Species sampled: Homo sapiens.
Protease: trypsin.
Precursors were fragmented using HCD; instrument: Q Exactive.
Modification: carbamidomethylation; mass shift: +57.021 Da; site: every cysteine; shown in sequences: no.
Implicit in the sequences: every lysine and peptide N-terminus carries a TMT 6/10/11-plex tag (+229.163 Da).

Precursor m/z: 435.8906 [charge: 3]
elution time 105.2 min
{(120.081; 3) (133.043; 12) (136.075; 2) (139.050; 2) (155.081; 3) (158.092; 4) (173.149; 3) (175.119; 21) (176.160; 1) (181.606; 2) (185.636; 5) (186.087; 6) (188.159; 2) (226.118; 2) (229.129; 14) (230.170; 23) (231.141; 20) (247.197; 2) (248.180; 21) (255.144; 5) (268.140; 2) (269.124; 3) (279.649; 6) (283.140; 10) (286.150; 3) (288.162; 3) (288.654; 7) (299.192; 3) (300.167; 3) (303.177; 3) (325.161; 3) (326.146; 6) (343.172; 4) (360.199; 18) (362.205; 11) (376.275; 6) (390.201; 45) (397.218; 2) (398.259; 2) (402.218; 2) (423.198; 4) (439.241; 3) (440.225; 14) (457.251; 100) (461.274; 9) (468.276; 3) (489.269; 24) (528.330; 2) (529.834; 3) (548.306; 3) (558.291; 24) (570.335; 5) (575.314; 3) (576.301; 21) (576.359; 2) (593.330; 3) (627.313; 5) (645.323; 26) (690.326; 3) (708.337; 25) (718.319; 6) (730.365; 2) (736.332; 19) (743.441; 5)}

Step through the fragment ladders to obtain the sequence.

The uncharged mass of the precursor at m/z 435.8906 (3+) is 1304.650 Da.

y series, C-terminal end first, starting from the mass of water plus a proton (19.018):
y1 175.119: +156.101 = R
y2 303.177: +128.058 = Q
y3 360.199: +57.022 = G
y4 457.251: +97.052 = P
y5 570.335: +113.084 = L/I
y6 730.365: +160.030 = C(+57.02)
Mass difference, last y ion to MH+: 575.29 = a gap that could be C(+57.02) + W, after taking off the terminal +229.16

b series, N-terminal end first, starting from the mass of a proton (1.007):
b1 390.201: +389.194 = C(+57.02) with the terminal +229.16
b2 489.269: +99.068 = V
b3 576.301: +87.032 = S
b4 736.332: +160.031 = C(+57.02)

We match the spectrum to CVSCLPGQR, calculated mass 1304.653 Da. The masses do not tell L from I, so that choice is not read from the ladders.

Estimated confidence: 99%
Peak assignments:
imm. C(cam)	133.043
int PG	155.081
y1-NH3	158.092
y1	175.119
int GQ	186.087
y4++	229.129
whole tag	230.170
int PGQ	283.140
y2-NH3	286.150
y2	303.177
y3-NH3	343.172
y3	360.199
a1	362.205
b1	390.201
y4-H2O	439.241
y4-NH3	440.225
y4	457.251
a2	461.274
b2	489.269
a3	548.306
b3-H2O	558.291
y5	570.335
b3	576.301
a4	708.337
b4-H2O	718.319
y6	730.365
b4	736.332